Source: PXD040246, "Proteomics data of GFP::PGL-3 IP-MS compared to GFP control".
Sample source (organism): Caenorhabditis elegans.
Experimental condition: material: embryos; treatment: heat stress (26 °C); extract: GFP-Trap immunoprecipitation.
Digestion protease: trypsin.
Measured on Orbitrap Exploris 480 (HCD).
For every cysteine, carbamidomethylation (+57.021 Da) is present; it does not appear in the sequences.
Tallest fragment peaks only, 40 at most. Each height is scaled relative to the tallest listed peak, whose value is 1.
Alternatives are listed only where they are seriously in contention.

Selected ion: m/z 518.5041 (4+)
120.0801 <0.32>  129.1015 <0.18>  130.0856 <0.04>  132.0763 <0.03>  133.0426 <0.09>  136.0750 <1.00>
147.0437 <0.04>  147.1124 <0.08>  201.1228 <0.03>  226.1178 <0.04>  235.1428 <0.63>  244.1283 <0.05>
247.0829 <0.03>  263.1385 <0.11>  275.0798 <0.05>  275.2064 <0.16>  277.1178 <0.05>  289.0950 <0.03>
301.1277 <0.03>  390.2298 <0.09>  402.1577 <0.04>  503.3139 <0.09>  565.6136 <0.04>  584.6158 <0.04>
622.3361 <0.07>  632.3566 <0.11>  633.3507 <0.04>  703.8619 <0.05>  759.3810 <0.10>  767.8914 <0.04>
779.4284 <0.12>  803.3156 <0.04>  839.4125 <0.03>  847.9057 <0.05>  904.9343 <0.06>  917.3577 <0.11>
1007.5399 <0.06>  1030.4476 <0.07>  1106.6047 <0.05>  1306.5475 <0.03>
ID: YVGGCQYHVDIFEIDKK
Estimated confidence: 0.99
Alternative assignments: none found
Modifications: only the fixed ones | Molecular formula: C94H139N23O28S | Calculated mass: 2069.9881 Da | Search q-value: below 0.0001 | Protein's organism: Caenorhabditis elegans | Observed mass: 2069.987 Da | Residues the ladder does not order: Y1-V2, D10-I11
Assigned peaks:
- imm F, 120.0801
- y1-H2O, 129.1015
- y1-NH3, 130.0856
- imm C(cam), 133.0426
- imm Y, 136.0750
- y1, 147.1124
- a2, 235.1428
- int DK, 244.1283
- b2, 263.1385
- int GGC, 275.0798
- y2, 275.2064
- int FE, 277.1178
- int CQ, 289.0950
- int YH, 301.1277
- y3, 390.2298
- y4, 503.3139
- y13 3+, 565.6136
- y14 3+, 584.6158
- y10 2+, 622.3361
- y5, 632.3566
- y11 2+, 703.8619
- y12-NH3 2+, 759.3810
- y12 2+, 767.8914
- y6, 779.4284
- y13-NH3 2+, 839.4125
- y13 2+, 847.9057
- y15 2+, 904.9343
- y8, 1007.5399
- y9, 1106.6047